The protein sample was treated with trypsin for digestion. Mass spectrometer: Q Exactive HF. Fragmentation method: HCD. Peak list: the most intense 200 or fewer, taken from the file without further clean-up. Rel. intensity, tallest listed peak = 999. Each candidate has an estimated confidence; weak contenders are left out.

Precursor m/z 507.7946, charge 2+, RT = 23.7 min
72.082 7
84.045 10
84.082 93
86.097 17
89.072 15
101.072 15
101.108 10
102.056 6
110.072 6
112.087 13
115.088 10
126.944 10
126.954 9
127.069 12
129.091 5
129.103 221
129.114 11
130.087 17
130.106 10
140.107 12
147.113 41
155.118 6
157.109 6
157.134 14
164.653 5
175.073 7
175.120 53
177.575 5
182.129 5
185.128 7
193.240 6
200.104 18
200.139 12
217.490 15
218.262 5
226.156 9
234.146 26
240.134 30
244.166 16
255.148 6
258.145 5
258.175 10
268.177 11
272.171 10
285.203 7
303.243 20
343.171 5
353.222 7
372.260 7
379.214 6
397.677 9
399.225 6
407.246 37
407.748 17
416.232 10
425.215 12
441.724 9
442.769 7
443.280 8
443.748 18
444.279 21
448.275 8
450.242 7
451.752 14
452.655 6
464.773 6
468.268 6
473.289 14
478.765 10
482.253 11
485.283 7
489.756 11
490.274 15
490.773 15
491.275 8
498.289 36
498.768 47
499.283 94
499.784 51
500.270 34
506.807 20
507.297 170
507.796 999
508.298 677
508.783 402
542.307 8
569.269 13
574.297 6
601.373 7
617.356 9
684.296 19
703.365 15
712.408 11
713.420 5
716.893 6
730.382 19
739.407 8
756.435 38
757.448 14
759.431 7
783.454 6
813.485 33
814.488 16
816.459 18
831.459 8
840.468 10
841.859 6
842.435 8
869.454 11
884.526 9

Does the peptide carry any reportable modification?
No modifications to list.

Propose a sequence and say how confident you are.
KRQEAVAGR
Probability correct: 0.95

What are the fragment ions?
72.08: imm V, 84.05: imm E-H2O, 84.08: imm K-NH3, 101.07: imm Q, 101.11: a1, 102.06: imm E, 112.09: imm R-NH3, 129.11: imm R, 157.11: y1-H2O, 175.12: y1, 268.18: b2-NH3, 285.20: b2, 443.75: y8 2+, 473.29: y5, 499.28: precursor-NH3 2+, 499.78: precursor-NH3 2+ iso1, 507.80: precursor 2+, 508.30: precursor 2+ iso1, 542.31: b4, 712.41: b6, 730.38: y7, 783.45: b7, 840.47: b8, 869.45: y8-NH3

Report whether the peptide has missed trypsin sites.
Yes, 2; the enzyme did not cut after K1 and R2.

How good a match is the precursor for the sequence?
We calculate m/z 507.7938, so the error is +1.6 ppm.

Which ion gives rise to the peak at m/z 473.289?
The ion y5 accounts for m/z 473.289: the last 5 residues (AVAGR), charge 1+.

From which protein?
TNF receptor-associated factor 2 (TRAF2, Q12933), residues 364 to 372.